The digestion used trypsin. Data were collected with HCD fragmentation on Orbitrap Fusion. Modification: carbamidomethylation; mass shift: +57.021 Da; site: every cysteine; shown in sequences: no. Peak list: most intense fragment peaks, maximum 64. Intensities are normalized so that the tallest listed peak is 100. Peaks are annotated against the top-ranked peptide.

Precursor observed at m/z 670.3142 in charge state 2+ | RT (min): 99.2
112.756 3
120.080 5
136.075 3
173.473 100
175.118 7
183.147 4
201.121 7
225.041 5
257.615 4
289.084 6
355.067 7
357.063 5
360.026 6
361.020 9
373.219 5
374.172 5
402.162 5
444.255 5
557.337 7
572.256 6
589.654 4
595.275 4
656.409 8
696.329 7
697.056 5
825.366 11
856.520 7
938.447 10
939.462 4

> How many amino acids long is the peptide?
11 residues.

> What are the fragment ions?
175.118: y_1
595.275: y_5
696.329: y_6
825.366: y_7
938.447: y_8
289.084: b_2
402.162: b_3
374.172: a_3
120.080: immonium F

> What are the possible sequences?
[+42.0106]-MDILETSAFDR, 99%

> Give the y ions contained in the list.
y1, y5, y6, y7 and y8.